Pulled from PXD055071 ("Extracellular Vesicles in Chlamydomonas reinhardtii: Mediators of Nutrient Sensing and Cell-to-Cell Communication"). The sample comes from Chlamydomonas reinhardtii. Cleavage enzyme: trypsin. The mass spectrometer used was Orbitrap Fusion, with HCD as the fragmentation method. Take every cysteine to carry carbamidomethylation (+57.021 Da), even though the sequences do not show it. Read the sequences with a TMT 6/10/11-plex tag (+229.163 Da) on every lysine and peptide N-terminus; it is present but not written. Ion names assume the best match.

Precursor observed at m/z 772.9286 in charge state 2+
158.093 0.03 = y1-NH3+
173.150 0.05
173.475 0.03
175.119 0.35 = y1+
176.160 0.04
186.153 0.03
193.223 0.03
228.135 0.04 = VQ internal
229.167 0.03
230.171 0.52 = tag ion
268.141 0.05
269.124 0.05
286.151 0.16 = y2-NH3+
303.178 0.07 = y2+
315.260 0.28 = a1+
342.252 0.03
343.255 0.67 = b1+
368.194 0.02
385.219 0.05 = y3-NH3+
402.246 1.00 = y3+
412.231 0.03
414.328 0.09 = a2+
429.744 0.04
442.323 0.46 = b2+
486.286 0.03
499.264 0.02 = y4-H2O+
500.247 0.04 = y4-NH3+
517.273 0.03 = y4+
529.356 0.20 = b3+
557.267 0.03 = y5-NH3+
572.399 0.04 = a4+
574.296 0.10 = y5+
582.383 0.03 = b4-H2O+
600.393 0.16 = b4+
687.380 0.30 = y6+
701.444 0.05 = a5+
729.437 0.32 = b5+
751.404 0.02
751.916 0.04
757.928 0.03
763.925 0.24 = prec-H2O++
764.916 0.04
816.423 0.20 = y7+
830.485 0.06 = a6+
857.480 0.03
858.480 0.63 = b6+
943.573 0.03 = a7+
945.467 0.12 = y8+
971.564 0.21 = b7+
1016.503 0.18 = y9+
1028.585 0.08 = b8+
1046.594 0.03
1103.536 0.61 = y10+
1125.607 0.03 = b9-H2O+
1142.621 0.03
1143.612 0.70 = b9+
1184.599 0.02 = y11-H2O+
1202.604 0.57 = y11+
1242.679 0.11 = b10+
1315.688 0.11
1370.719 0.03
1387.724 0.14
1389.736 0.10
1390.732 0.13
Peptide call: LVSAEEIGDVQR
Estimated confidence: secure
Alternatives: nothing close
Mass error: +1.1 ppm
Bond coverage: 11 of 11
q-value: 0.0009
Taxon: Chlamydomonas reinhardtii
Precursor neutral mass: 1543.843 Da
Order taken from the database: none